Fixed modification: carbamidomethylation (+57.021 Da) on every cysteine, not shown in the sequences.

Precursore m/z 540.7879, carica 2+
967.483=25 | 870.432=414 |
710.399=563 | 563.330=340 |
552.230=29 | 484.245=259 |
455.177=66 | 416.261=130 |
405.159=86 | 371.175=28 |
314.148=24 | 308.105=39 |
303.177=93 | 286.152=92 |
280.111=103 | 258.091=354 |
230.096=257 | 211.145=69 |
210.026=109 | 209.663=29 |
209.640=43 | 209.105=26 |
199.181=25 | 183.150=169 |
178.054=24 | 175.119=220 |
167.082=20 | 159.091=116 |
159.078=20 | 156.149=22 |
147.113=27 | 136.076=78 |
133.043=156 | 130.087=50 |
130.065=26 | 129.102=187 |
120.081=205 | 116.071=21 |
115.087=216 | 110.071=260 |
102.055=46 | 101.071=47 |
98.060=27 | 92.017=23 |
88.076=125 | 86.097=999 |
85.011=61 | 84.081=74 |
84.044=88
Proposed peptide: LPCFFLQR
Estimated confidence: 99%
Elemental formula: C51H77N13O11S
Precursor mass error: +2.4 ppm
Bond coverage: 7 of 7
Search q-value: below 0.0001
Protein: XPG N-terminal domain-containing protein (TGVEG_212250, V5B9R9)
Location: 301-308
Taxon: Toxoplasma gondii
Residues the ladder does not order: none
Annotation: 175.12 y1 | 303.18 y2 | 416.26 y3 | 563.33 y4 | 710.40 y5 | 870.43 y6 | 967.48 y7 | 484.25 y7^2+ | 211.15 b2 | 371.18 b3 | 286.15 y2-NH3 | 183.15 a2 | 230.10 internal-PC-CO | 258.09 internal-PC | 280.11 internal-CF-CO | 308.11 internal-CF | 405.16 internal-PCF | 455.18 internal-CFF | 552.23 internal-PCFF | 84.04 imm Q-NH3 | 86.10 imm L/I | 101.07 imm Q | 120.08 imm F | 133.04 imm C(cam)

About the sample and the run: The biological source of the sample is Toxoplasma gondii RH. Conditions of this sample: strain: RH; material: tachyzoites (purified from human foreskin fibroblasts); treatment: biotin 160 µM; time: 18 h; medium: D10 medium on human foreskin fibroblasts; extract: streptavidin pull-down of biotinylated proteins, on-bead trypsin digest. The enzyme used for digestion was trypsin. Analysis was carried out on Q Exactive.